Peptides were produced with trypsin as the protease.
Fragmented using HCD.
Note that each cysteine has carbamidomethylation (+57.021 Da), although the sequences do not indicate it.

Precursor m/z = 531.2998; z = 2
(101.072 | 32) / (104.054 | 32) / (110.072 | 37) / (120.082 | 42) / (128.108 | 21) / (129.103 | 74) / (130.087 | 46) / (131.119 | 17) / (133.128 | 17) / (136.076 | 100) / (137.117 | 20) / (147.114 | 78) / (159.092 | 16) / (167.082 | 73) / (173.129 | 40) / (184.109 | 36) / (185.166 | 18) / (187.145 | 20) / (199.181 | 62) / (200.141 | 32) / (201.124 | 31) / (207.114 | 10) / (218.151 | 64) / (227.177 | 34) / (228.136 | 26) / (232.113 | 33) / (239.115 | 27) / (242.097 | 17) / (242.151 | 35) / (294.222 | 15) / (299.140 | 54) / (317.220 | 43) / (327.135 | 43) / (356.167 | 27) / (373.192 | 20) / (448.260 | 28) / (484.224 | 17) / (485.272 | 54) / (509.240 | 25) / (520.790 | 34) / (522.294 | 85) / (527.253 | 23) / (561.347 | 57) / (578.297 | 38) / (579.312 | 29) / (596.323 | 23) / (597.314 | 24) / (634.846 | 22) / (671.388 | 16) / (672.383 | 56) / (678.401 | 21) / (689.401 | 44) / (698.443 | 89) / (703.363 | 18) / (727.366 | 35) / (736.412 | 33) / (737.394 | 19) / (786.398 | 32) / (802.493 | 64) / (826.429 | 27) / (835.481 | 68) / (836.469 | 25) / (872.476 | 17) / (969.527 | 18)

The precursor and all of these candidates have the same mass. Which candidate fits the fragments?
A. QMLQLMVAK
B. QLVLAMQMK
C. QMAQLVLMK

QMLQLMVAK, listed as A. b and y ion matches: 8 for A, 2 for B and 2 for C.

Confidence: 99%
Peaks accounted for:
- 147.114: y1
- 218.151: y2
- 317.220: y3
- 448.260: y4
- 561.347: y5
- 689.401: y6
- 802.493: y7
- 373.192: b3
- 129.103: y1-H2O
- 130.087: y1-NH3
- 200.141: y2-H2O
- 201.124: y2-NH3
- 672.383: y6-NH3
- 242.097: b2-H2O
- 356.167: b3-NH3
- 484.224: b4-NH3
- 596.323: b5-H2O
- 597.314: b5-NH3
- 727.366: b6-H2O
- 826.429: b7-H2O
- 101.072: a1
- 232.113: a2
- 522.294: prec-H2O(2+)
- 104.054: immonium M